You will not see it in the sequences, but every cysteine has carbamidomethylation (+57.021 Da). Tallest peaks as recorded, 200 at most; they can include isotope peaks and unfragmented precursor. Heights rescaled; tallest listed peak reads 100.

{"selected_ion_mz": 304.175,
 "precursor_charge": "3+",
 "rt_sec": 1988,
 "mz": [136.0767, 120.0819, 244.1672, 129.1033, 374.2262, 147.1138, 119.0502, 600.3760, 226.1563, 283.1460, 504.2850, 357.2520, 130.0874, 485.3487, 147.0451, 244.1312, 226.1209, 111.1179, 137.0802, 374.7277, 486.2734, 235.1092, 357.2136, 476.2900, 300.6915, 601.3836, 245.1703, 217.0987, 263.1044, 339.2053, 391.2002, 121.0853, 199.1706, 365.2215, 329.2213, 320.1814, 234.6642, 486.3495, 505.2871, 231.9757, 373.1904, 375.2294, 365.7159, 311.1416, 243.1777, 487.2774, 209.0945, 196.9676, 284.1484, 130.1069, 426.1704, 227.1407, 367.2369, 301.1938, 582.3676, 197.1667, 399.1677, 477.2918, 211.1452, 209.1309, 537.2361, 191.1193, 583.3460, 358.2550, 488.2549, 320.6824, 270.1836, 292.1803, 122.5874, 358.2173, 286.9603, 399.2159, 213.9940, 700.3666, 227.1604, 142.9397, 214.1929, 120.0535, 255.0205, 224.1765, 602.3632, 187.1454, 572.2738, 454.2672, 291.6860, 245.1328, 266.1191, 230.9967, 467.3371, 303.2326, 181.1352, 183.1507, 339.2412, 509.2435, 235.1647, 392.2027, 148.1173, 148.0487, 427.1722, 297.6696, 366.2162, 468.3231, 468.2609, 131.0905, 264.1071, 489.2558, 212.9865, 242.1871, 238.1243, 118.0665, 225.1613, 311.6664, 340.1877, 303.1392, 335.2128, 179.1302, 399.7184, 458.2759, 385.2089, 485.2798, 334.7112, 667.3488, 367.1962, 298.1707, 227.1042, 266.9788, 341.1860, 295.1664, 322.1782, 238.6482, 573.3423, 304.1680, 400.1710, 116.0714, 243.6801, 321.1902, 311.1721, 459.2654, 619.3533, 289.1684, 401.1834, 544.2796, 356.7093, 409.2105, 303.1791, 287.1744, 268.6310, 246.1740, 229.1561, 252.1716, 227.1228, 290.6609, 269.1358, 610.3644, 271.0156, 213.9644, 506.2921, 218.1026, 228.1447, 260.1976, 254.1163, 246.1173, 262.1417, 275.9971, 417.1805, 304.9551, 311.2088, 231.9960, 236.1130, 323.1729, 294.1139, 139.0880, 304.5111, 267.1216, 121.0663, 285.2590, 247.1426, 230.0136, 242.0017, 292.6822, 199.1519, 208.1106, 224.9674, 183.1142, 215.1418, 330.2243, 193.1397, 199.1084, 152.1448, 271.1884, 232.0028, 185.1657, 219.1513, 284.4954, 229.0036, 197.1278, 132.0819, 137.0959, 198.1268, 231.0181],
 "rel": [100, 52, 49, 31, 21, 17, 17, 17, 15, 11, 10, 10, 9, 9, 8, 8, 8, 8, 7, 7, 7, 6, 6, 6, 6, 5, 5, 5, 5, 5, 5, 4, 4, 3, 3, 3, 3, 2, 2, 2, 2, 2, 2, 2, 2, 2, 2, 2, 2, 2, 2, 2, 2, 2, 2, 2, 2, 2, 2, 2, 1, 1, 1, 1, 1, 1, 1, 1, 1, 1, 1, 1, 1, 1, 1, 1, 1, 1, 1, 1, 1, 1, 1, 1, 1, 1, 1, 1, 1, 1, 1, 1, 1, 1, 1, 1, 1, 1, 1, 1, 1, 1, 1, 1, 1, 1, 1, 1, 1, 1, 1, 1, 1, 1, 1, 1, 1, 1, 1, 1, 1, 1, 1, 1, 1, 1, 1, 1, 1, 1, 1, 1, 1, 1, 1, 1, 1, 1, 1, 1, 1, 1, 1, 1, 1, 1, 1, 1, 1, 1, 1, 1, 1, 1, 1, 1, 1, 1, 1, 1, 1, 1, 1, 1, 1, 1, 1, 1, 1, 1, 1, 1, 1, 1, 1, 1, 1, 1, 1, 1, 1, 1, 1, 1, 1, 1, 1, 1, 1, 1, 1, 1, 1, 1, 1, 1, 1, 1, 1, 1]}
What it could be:
#1 YFDKLPK (99%)
Molecular formula: C45H67N9O11
Calculated monoisotopic mass: 909.4960 Da
Protein match: Osteomodulin (OMD, Q99983)
Protein positions: 252-258
Neutral mass: 909.503 Da
Order taken from the database: none
Ions assigned: 136.0767 -> immonium Y, 120.0819 -> immonium F, 244.1672 -> y2, 129.1033 -> y1-H2O, 374.2262 -> y6++, 147.1138 -> y1, 600.3760 -> y5, 226.1563 -> y2-H2O, 283.1460 -> a2, 504.2850 -> int(FDKL), 357.2520 -> y3, 130.0874 -> y1-NH3, 485.3487 -> y4, 244.1312 -> int(DK), 137.0802 -> immonium Y 13C, 374.7277 -> y6++ 13C, 235.1092 -> int(FD-CO), 357.2136 -> int(DKL), 300.6915 -> y5++, 601.3836 -> y5 13C, 245.1703 -> y2 13C, 263.1044 -> int(FD), 391.2002 -> int(FDK), 121.0853 -> immonium F 13C, 365.2215 -> y6-H2O++, 234.6642 -> y4-NH3++, 486.3495 -> y4 13C, 505.2871 -> int(FDKL) 13C, 375.2294 -> y6++ 13C2, 365.7159 -> y6-NH3++, 311.1416 -> b2, 243.1777 -> y4++, 284.1484 -> a2 13C, 130.1069 -> y1-H2O 13C, 426.1704 -> b3, 227.1407 -> y2-NH3, 301.1938 -> y5++ 13C, 582.3676 -> y5-H2O, 211.1452 -> int(LP), 537.2361 -> b4-NH3, 583.3460 -> y5-NH3, 358.2550 -> y3 13C, 292.1803 -> y5-NH3++, 122.5874 -> y2++, 358.2173 -> int(DKL) 13C, 214.1929 -> int(KL-CO), 454.2672 -> int(DKLP), 291.6860 -> y5-H2O++, 245.1328 -> int(DK) 13C, 467.3371 -> y4-H2O, 183.1507 -> int(LP-CO), 339.2412 -> y3-H2O, 235.1647 -> y4-NH3++ 13C, 392.2027 -> int(FDK) 13C, 148.1173 -> y1 13C, 427.1722 -> b3 13C, 366.2162 -> y6-NH3++ 13C, 468.3231 -> y4-NH3, 131.0905 -> y1-NH3 13C, 264.1071 -> int(FD) 13C, 242.1871 -> int(KL), 179.1302 -> y3++, 667.3488 -> b5, 243.6801 -> y4++ 13C, 268.6310 -> b4-H2O++, 246.1740 -> y2 13C2, 506.2921 -> int(FDKL) 13C2, 228.1447 -> y2-NH3 13C, 236.1130 -> int(FD-CO) 13C, 292.6822 -> y5-NH3++ 13C

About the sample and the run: Organism of origin: Homo sapiens. Proteolysis: trypsin. Method used for fragmentation: HCD.